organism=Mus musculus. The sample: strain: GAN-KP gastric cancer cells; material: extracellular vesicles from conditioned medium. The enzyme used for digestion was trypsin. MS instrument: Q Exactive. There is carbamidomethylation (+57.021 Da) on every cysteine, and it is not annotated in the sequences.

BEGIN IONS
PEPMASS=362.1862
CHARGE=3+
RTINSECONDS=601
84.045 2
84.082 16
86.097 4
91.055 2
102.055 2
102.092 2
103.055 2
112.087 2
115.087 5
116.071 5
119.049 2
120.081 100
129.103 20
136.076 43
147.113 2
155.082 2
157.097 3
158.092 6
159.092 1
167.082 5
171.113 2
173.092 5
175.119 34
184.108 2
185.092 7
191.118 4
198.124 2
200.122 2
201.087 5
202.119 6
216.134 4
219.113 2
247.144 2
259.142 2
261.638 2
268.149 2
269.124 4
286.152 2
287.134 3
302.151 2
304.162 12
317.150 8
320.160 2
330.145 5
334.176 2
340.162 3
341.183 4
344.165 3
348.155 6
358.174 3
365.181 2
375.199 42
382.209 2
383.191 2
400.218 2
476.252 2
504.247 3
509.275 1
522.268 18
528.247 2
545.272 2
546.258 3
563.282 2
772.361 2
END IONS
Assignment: SKPSYFAER
Posterior probability: 0.98
Competing matches: none in contention
Modified residues: none
Calculated mass: 1083.5349 Da
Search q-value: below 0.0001
Ions assigned:
  175.12 y1 +R
  304.16 y2 +E
  375.20 y3 +A
  522.27 y4 +F
  261.64 y4++
  772.36 y6 +SY
  216.13 b2 +SK
  157.10 b3++ +P
  400.22 b4 +S
  563.28 b5 +Y
  158.09 y1-NH3
  286.15 y2-H2O
  287.13 y2-NH3
  358.17 y3-NH3
  198.12 b2-H2O
  382.21 b4-H2O
  383.19 b4-NH3
  545.27 b5-H2O
  546.26 b5-NH3
  167.08 internal PS-H2O
  173.09 internal AE-CO
  185.09 internal PS
  191.12 internal FA-CO
  201.09 internal AE
  219.11 internal FA
  330.15 internal PSY-H2O
  348.16 internal PSY
  476.25 internal KPSY
  84.05 imm(E-H2O)
  84.08 imm(K-NH3)
  102.06 imm(E)
  112.09 imm(R-NH3)
  120.08 imm(F)
  136.08 imm(Y)